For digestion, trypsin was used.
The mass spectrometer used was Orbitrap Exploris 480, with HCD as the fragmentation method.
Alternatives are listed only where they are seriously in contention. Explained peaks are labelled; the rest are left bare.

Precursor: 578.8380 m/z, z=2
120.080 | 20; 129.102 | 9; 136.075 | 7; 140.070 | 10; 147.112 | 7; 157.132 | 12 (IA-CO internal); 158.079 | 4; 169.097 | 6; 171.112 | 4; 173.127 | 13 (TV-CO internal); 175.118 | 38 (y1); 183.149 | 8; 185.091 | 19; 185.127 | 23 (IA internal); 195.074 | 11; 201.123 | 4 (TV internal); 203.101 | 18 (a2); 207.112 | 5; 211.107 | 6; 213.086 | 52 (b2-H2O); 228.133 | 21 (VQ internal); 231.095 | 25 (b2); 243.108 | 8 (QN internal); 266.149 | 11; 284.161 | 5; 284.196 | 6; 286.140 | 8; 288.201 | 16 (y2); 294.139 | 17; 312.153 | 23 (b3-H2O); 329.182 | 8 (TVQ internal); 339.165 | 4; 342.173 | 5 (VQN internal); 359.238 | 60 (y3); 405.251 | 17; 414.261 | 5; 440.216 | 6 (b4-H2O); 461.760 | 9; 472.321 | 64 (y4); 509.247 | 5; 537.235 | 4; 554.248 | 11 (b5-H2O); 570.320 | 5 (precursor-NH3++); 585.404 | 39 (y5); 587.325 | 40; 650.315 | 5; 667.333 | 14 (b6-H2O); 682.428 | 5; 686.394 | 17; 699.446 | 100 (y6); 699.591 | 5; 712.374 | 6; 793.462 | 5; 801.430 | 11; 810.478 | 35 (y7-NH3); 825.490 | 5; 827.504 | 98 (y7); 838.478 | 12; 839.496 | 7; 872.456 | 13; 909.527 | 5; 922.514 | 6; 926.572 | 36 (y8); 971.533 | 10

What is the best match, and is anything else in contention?
ETVQNLIALR (almost certain)

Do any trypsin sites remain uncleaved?
None.

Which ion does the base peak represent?
m/z 699.446 is y6: the last 6 residues (NLIALR), charge 1+.

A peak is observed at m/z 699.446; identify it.
The ion y6 accounts for m/z 699.446: the last 6 residues (NLIALR), charge 1+.